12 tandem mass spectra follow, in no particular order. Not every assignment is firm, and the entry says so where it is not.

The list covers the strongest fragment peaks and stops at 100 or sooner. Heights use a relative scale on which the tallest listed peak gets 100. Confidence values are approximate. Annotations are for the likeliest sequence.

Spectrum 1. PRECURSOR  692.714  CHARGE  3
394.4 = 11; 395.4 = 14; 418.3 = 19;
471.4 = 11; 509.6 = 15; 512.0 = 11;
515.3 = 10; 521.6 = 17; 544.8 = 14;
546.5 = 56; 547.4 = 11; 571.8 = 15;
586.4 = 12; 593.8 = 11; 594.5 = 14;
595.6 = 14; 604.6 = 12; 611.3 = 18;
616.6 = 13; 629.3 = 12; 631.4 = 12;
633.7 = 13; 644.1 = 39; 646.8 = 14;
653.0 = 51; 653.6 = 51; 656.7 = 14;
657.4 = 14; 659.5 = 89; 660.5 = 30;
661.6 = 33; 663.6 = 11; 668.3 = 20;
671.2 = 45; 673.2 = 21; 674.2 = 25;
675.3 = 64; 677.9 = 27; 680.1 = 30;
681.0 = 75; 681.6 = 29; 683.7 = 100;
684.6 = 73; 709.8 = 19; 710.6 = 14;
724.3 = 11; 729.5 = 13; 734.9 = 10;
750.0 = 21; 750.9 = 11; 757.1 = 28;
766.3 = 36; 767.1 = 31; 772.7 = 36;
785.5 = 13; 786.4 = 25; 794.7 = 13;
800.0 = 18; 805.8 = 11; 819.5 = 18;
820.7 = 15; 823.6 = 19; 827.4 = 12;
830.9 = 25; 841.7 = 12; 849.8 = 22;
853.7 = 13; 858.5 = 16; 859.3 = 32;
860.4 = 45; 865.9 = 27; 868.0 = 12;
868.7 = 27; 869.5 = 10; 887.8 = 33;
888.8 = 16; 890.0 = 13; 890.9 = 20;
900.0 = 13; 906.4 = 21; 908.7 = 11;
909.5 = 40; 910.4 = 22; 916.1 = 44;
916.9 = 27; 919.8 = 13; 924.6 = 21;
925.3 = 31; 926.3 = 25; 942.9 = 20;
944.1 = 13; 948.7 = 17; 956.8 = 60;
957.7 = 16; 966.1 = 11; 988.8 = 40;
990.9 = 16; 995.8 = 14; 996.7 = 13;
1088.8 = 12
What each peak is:
418.3 y(4)
546.5 y(5)
659.5 y(6)
772.7 y(7)
887.8 y(8)
988.8 y(9)
471.4 b(4)
509.6 b(9)++
1088.8 b(10)
595.6 b(11)++
653.0 b(12)++
709.8 b(13)++
766.3 b(14)++
865.9 b(16)++
547.4 y(5) isotope
660.5 y(6) isotope
888.8 y(8) isotope
Top candidate: DLLEKPASYATDLIQASIK
Match confidence: near certain
Alternative assignments: nothing close
Modifications: none | Formula: C93H154N22O31 | Intensity explained: 22% | Neutral mass: 2075.120 Da

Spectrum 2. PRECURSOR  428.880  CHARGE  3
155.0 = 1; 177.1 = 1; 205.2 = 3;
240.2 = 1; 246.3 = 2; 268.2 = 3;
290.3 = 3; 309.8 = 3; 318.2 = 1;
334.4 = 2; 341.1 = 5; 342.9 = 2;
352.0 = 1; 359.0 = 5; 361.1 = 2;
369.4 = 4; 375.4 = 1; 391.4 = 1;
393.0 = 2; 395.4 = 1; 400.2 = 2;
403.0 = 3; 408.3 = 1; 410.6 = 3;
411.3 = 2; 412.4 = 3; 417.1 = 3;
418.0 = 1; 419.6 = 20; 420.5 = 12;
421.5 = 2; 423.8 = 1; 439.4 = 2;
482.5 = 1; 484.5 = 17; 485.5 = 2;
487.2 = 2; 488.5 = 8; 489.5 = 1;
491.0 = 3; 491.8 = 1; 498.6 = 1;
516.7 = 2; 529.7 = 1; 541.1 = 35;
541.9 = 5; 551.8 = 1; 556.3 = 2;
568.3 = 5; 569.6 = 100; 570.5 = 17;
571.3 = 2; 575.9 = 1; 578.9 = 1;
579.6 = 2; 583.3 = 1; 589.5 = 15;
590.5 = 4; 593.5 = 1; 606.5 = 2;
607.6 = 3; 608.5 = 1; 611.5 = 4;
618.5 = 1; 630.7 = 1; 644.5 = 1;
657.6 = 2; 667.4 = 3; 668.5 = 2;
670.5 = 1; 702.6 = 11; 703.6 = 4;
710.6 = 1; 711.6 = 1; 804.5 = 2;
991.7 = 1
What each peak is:
568.3 y(4)
667.4 y(5)
403.0 y(6)++
484.5 y(7)++
541.1 y(8)++
569.6 y(9)++
205.2 b(2)
309.8 b(5)++
290.3 a(3)
668.5 y(5) isotope
Top candidate: FGLYHVEYEK
Match confidence: near certain
Alternative assignments: nothing close
Modifications: none | Formula: C62H85N13O17 | Intensity explained: 47% | Neutral mass: 1283.618 Da

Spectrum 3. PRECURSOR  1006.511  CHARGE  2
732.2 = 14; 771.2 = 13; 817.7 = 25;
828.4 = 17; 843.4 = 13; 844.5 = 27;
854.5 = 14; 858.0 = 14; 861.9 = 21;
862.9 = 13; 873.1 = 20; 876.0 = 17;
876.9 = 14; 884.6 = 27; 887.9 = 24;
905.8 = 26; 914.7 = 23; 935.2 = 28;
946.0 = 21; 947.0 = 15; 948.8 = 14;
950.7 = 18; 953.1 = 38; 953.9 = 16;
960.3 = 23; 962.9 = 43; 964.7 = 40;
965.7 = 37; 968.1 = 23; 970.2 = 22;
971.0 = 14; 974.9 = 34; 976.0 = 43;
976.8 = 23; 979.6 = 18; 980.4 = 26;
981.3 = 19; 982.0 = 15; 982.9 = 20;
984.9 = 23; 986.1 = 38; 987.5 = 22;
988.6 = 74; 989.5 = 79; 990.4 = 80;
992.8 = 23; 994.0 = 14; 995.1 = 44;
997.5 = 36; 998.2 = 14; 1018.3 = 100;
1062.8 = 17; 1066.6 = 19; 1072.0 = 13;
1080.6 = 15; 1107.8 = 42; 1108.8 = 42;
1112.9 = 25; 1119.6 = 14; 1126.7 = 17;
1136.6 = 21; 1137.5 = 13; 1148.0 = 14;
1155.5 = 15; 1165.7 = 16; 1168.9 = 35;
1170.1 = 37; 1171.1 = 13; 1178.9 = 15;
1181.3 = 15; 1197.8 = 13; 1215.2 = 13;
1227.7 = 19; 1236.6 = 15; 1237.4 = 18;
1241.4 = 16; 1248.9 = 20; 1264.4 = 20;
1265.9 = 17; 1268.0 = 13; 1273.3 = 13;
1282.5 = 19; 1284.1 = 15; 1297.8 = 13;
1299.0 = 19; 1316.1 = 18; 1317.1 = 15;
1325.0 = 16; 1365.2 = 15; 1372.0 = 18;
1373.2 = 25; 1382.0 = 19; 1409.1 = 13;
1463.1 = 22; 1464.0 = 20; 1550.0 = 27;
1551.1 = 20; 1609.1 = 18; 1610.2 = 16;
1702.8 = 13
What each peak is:
817.7 y(8)
964.7 y(9)
1168.9 y(11)
1463.1 y(13)
732.2 y(13)++
1550.0 y(14)
914.7 y(16)++
844.5 b(7)
997.5 prec-H2O++
1464.0 y(13) isotope
1551.1 y(14) isotope
Top candidate: LAMFSM(ox)FGFFTQAIVTGK
Match confidence: toss-up
Alternative assignments: nothing close
Neutral mass: 2011.007 Da

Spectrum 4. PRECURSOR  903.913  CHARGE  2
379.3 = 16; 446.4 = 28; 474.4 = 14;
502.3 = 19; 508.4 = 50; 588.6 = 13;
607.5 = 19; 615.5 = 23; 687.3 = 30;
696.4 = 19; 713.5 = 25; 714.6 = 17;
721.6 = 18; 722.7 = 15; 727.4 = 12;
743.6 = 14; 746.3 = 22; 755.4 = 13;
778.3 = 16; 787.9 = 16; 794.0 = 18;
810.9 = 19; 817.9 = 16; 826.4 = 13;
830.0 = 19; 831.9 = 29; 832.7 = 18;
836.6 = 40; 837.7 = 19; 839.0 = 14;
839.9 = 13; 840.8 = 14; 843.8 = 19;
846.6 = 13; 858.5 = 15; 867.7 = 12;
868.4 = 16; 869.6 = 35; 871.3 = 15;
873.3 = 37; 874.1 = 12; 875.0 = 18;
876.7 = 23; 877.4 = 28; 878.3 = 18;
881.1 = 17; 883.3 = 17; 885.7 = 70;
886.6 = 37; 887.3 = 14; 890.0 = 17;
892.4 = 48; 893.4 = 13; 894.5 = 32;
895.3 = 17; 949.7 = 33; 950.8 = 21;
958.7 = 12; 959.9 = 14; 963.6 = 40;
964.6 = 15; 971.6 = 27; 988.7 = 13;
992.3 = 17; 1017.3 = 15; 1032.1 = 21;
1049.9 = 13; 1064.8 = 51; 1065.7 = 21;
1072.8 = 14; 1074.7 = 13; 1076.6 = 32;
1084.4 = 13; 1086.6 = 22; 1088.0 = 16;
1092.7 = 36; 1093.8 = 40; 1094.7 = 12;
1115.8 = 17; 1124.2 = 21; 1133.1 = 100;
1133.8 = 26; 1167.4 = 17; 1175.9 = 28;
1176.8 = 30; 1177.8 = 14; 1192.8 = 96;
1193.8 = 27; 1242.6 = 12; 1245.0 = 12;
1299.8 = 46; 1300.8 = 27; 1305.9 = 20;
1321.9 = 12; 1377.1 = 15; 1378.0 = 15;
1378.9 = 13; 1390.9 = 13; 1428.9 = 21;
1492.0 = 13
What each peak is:
379.3 y(3)
508.4 y(4)
607.5 y(5)
721.6 y(6)
836.6 y(7)
949.7 y(8)
1064.8 y(9)
1192.8 y(10)
1305.9 y(11)
1492.0 y(13)
846.6 y(15)++
502.3 b(5)
615.5 b(6)
743.6 b(7)
858.5 b(8)
971.6 b(9)
1086.6 b(10)
1299.8 b(12)
1428.9 b(13)
474.4 a(5)
894.5 prec-H2O++
837.7 y(7) isotope
950.8 y(8) isotope
1065.7 y(9) isotope
1193.8 y(10) isotope
1300.8 b(12) isotope
Top candidate: DAEDAIQDLDNVEFGR
Match confidence: near certain
Alternative assignments: nothing close
Modifications: none | Formula: C75H115N21O31 | Intensity explained: 31% | Neutral mass: 1805.811 Da

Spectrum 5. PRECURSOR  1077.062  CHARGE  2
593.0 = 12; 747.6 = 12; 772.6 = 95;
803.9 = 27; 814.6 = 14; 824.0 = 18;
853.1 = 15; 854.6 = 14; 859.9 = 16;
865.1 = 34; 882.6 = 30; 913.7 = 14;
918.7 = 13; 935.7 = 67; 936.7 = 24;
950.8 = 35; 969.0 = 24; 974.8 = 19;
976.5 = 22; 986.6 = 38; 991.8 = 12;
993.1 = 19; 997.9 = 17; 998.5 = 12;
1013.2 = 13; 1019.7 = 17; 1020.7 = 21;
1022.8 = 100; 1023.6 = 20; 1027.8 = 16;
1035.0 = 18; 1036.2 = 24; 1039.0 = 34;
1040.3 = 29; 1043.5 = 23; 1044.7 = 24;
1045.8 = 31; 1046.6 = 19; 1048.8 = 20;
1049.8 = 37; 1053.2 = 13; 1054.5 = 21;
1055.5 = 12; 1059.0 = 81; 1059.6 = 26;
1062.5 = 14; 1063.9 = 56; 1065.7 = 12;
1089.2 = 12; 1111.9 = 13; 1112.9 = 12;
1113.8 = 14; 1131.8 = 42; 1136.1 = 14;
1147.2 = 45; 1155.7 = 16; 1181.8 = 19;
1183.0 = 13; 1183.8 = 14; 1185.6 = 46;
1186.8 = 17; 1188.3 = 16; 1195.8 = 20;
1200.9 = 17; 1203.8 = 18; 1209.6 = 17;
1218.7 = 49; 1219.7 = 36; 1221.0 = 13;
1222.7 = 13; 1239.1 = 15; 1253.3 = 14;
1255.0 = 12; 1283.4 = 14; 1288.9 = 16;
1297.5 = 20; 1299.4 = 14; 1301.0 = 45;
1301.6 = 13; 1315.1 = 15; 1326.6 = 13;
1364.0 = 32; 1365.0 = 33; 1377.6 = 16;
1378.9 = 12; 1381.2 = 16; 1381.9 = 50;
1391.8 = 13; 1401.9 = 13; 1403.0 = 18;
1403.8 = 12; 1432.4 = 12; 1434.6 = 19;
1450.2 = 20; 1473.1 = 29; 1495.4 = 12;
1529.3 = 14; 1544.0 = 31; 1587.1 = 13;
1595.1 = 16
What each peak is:
772.6 y(7)
935.7 y(8)
1022.8 y(9)
1185.6 y(10)
1301.0 y(11)
1401.9 y(12)
1473.1 y(13)
1131.8 b(11)
1218.7 b(12)
1381.9 b(13)
918.7 y(8)-NH3
1113.8 b(11)-H2O
936.7 y(8) isotope
1023.6 y(9) isotope
1186.8 y(10) isotope
1219.7 b(12) isotope
Top candidate: NVLAVALATDYSYPQAETVK
Match confidence: very likely
Alternative assignments: nothing close
Modifications: none | Formula: C97H153N23O32 | Intensity explained: 28% | Species: Selaginella moellendorffii | Neutral mass: 2152.109 Da

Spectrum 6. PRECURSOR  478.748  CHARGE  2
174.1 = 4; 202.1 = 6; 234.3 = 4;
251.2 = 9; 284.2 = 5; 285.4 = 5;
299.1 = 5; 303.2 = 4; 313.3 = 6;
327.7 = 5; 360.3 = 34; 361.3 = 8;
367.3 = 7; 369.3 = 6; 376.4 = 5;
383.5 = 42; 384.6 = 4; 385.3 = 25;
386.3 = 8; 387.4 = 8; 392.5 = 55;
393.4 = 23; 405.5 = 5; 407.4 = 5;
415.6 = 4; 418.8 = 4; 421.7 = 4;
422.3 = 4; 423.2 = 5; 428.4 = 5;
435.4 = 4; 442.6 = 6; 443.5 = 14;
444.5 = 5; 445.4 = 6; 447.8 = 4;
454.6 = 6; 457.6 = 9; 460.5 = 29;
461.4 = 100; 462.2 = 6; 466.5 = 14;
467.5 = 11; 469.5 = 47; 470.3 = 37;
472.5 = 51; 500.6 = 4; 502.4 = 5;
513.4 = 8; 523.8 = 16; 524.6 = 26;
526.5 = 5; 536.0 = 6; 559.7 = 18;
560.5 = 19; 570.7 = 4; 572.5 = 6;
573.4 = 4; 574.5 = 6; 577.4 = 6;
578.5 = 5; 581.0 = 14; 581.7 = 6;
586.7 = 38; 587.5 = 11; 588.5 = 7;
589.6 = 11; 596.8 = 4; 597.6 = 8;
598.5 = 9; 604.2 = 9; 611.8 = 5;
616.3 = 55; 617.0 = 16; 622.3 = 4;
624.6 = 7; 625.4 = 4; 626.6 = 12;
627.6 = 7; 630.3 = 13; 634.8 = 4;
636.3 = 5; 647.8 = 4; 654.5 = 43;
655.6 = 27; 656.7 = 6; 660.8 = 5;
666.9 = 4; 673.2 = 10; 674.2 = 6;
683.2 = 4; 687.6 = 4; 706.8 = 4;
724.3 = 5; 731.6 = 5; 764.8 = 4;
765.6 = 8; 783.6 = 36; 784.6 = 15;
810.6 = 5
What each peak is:
284.2 y(2)
385.3 y(3)
597.6 y(5)
654.5 y(6)
783.6 y(7)
392.5 y(7)++
174.1 b(1)
303.2 b(2)
360.3 b(3)
572.5 b(5)
810.6 b(7)
765.6 y(7)-H2O
469.5 prec-H2O++
361.3 b(3) isotope
386.3 y(3) isotope
784.6 y(7) isotope
Top candidate: (ac)-MEGLVTHK
Match confidence: very likely
Alternative assignments: nothing close
Modifications: acetylation on the N-terminus | Formula: C41H69N11O13S | Intensity explained: 25% | Neutral mass: 955.481 Da

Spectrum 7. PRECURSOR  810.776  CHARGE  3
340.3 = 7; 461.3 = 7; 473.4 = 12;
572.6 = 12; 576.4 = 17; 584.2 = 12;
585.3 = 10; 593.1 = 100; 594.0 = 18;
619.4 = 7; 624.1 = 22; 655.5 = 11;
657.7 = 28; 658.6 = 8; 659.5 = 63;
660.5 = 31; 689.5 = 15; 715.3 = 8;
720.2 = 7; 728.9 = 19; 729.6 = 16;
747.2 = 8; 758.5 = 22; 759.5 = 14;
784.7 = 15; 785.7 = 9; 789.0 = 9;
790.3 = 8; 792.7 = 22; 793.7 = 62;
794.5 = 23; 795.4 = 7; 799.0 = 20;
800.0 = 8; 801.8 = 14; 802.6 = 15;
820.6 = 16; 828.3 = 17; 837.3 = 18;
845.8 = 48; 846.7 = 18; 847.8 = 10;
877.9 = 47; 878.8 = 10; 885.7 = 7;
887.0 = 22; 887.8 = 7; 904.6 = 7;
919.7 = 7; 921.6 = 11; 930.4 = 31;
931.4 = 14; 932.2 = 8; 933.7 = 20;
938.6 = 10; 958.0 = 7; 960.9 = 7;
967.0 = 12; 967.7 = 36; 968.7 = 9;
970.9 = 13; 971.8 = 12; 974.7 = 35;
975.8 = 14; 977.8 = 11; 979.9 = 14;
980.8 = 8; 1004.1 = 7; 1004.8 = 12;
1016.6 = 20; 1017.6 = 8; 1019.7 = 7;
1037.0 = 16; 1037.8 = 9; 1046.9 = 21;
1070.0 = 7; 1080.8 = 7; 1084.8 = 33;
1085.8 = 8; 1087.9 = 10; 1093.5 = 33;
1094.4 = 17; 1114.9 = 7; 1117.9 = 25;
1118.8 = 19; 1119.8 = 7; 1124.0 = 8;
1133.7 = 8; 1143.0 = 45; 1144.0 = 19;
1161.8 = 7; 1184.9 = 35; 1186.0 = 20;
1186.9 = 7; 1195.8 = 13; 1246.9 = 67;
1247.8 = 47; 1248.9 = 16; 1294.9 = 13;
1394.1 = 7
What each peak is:
473.4 y(4)
572.6 y(5)
659.5 y(6)
758.5 y(7)
845.8 y(8)
974.7 y(9)
1087.9 y(10)
1184.9 y(11)
593.1 y(11)++
657.7 y(12)++
967.0 y(17)++
1004.8 b(9)
1117.9 b(10)
1246.9 b(11)
624.1 b(11)++
793.7 b(14)++
837.3 b(15)++
930.4 b(17)++
979.9 b(18)++
1037.0 b(19)++
1093.5 b(20)++
1143.0 b(21)++
1070.0 y(10)-H2O
720.2 b(13)-H2O++
828.3 b(15)-H2O++
877.9 b(16)-H2O++
970.9 b(18)-H2O++
660.5 y(6) isotope
846.7 y(8) isotope
975.8 y(9) isotope
1118.8 b(10) isotope
1186.0 y(11) isotope
1247.8 b(11) isotope
Top candidate: GQDVVYKDVIEPLESVSVNIVK
Match confidence: near certain
Alternative assignments: nothing close
Modifications: none | Formula: C109H180N26O36 | Intensity explained: 54% | Neutral mass: 2429.306 Da

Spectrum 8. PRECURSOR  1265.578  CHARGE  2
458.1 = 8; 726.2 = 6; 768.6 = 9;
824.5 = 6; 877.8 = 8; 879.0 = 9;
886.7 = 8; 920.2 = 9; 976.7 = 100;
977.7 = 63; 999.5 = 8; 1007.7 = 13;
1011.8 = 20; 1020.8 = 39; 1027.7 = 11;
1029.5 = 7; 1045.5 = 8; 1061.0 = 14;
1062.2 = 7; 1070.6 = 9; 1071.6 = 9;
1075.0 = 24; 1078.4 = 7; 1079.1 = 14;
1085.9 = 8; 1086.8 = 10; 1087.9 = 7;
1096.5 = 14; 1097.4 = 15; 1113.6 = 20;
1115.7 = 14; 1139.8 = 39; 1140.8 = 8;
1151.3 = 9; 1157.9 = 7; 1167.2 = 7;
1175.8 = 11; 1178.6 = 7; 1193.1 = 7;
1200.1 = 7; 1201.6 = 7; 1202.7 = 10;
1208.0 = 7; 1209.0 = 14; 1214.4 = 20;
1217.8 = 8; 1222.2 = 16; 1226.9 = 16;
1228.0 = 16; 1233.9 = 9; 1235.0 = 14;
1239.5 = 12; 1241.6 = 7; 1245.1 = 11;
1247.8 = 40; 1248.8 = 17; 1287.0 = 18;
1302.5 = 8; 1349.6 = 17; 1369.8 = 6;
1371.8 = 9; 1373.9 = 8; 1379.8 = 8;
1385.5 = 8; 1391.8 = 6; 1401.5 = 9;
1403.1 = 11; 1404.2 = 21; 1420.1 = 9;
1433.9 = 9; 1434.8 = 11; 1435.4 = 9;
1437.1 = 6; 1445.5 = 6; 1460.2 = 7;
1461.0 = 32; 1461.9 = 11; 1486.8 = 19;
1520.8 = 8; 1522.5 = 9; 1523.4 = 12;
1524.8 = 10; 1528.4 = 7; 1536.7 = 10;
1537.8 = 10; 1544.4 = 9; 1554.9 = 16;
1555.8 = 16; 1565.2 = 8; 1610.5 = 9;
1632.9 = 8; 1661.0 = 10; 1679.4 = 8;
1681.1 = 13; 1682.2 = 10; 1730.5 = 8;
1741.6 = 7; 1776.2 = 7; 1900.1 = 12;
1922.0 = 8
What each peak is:
976.7 y(8)
1139.8 y(9)
1226.9 y(10)
1373.9 y(11)
1461.0 y(12)
1681.1 y(14)
1020.8 y(17)++
1078.4 y(18)++
1070.6 b(9)
1391.8 b(12)
1554.9 b(13)
977.7 y(8) isotope
1140.8 y(9) isotope
1461.9 y(12) isotope
1555.8 b(13) isotope
1682.2 y(14) isotope
Top candidate: VFEDPFDGYSFSYPGSWFQVR
Match confidence: very likely
Alternative assignments: nothing close
Modifications: none | Formula: C122H156N26O34 | Intensity explained: 30% | Species: Selaginella moellendorffii | Neutral mass: 2529.141 Da

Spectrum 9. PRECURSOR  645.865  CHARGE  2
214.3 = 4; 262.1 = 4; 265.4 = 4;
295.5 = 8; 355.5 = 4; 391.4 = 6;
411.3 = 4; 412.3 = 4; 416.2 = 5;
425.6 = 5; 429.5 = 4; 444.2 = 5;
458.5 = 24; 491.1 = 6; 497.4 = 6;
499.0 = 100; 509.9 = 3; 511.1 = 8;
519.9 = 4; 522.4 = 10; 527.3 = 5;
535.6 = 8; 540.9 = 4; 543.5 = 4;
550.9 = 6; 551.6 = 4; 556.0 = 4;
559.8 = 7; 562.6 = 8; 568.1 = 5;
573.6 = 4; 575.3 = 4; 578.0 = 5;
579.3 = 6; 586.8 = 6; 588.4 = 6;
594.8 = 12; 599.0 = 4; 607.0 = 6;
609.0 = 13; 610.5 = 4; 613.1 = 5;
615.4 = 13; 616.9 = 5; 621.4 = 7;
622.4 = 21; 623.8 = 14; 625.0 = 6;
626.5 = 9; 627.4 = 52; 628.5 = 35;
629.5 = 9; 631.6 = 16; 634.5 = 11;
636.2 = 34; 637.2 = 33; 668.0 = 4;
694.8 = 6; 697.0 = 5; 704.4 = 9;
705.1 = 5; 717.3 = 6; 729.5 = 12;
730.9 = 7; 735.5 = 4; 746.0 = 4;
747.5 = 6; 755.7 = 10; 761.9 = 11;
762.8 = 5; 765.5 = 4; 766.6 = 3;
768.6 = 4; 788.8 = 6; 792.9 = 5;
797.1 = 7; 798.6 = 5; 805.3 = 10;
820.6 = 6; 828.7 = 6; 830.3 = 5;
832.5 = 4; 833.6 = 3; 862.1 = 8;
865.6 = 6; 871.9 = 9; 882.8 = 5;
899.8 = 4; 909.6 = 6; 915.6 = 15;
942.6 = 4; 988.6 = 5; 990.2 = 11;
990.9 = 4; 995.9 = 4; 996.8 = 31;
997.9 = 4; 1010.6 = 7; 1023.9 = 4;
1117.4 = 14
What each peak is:
416.2 y(3)
729.5 y(6)
828.7 y(7)
996.8 y(9)
499.0 y(9)++
562.6 b(5)
988.6 b(9)
997.9 y(9) isotope
Top candidate: FFPAVEALLQR
Match confidence: very likely
Alternative assignments: nothing close
Modifications: none | Formula: C62H95N15O15 | Intensity explained: 19% | Species: Selaginella moellendorffii | Neutral mass: 1289.715 Da

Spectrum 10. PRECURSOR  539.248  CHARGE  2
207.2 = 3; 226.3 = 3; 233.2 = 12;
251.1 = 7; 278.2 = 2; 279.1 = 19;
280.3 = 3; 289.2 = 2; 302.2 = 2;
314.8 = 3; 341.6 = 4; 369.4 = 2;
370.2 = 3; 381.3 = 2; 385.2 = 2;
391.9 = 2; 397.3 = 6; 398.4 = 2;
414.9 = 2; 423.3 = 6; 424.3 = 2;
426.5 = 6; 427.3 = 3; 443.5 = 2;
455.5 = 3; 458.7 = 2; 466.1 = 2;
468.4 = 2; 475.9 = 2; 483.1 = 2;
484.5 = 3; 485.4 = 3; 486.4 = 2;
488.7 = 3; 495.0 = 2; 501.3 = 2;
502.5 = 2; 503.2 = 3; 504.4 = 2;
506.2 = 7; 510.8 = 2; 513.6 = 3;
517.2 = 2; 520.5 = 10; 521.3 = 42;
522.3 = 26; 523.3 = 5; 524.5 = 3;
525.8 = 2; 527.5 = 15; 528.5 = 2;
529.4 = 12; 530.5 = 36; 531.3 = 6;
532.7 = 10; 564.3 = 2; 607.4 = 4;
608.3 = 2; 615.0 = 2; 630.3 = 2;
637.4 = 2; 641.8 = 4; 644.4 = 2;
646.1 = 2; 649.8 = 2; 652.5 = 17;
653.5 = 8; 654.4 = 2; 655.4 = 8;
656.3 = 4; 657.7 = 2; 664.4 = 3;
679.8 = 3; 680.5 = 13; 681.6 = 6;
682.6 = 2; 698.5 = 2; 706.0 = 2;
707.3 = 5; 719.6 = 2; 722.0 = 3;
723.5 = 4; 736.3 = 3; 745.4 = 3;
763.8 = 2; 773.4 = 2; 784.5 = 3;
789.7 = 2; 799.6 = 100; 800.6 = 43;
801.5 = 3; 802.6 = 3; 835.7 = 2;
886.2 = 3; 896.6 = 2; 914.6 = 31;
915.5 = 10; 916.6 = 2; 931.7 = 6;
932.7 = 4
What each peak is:
423.3 y(3)
652.5 y(5)
799.6 y(6)
914.6 y(7)
279.1 b(2)
655.4 b(5)
520.5 y(4)-H2O
521.3 y(4)-NH3
896.6 y(7)-H2O
637.4 b(5)-H2O
530.5 prec-H2O++
424.3 y(3) isotope
653.5 y(5) isotope
656.3 b(5) isotope
800.6 y(6) isotope
915.5 y(7) isotope
Top candidate: YDFNDYLK
Match confidence: very likely
Alternative assignments: nothing close
Modifications: none | Formula: C51H68N10O16 | Intensity explained: 53% | Neutral mass: 1076.481 Da

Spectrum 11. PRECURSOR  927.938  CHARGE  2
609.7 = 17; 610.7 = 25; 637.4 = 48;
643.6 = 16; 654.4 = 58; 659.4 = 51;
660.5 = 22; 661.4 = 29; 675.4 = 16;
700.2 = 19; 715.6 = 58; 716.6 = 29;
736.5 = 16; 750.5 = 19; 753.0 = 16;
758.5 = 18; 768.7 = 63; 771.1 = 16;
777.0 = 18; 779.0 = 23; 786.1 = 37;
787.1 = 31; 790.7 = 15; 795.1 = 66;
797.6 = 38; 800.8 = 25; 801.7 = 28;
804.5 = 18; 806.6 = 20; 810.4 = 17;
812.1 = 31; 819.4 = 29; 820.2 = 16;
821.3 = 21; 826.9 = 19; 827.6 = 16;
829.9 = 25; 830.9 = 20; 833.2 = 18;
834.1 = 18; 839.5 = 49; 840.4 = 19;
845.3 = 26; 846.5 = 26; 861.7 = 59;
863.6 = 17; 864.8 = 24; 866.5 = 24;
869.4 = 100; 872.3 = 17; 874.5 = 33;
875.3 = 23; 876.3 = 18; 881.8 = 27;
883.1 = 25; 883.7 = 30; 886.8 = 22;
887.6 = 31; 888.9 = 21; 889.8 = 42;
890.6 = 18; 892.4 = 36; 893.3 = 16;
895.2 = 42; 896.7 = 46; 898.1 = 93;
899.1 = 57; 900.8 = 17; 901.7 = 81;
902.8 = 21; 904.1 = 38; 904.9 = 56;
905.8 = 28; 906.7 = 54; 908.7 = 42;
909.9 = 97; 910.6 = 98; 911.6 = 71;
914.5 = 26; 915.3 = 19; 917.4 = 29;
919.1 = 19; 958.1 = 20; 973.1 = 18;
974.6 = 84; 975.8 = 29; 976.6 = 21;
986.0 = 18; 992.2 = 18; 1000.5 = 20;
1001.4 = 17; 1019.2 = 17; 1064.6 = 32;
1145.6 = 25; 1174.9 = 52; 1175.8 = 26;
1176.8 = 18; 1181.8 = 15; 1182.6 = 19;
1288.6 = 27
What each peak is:
715.6 y(5)
974.6 y(8)
1174.9 y(10)
768.7 b(7)
750.5 b(7)-H2O
863.6 b(8)-H2O
919.1 prec-H2O++
716.6 y(5) isotope
975.8 y(8) isotope
1175.8 y(10) isotope
Top candidate: STSYEISLGSDEYIYK
Match confidence: very likely
Alternative assignments: nothing close
Modifications: none | Formula: C83H123N17O31 | Intensity explained: 12% | Species: Selaginella moellendorffii | Neutral mass: 1853.861 Da

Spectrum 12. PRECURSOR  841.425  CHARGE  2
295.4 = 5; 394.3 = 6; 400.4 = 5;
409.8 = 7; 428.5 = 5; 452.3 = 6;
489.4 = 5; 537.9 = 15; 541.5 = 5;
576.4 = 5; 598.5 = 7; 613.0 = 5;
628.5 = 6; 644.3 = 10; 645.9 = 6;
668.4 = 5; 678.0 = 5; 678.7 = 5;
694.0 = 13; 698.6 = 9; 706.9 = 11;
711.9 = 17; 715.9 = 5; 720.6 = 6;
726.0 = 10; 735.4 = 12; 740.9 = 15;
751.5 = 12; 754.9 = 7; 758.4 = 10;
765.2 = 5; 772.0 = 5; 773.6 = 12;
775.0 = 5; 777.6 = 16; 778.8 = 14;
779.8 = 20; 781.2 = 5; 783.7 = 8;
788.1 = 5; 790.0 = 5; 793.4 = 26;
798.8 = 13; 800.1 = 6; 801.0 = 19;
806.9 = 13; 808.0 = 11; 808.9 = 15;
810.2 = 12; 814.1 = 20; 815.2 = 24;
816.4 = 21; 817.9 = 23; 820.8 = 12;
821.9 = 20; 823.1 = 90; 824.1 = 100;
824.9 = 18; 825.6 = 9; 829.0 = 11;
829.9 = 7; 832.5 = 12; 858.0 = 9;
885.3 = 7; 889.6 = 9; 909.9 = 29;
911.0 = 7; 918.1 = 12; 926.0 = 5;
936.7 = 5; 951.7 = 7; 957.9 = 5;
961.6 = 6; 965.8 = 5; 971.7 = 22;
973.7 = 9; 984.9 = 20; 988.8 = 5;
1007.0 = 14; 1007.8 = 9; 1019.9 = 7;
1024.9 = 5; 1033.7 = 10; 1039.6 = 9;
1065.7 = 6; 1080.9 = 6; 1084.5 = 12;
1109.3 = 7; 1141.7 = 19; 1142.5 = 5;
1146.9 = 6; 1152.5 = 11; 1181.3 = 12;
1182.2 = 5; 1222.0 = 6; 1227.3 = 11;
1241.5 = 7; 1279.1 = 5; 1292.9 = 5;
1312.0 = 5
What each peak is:
698.6 y(6)
971.7 y(9)
1141.7 y(11)
428.5 b(5)
541.5 b(6)
598.5 b(7)
798.8 b(9)
984.9 b(11)
1312.0 b(14)
832.5 prec-H2O++
Top candidate: AGAEVIGISADTPESHK
Match confidence: very likely
Alternative assignments: nothing close
Modifications: none | Formula: C71H116N20O27 | Intensity explained: 10% | Species: Selaginella moellendorffii | Neutral mass: 1680.835 Da

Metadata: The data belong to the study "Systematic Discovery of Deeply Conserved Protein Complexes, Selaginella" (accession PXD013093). Organism(s): Selaginella moellendorffii. The peptides result from digestion with trypsin. What were the spectra measured on? Orbitrap Fusion Lumos. The fragment scans are low resolution (about ±0.5 m/z).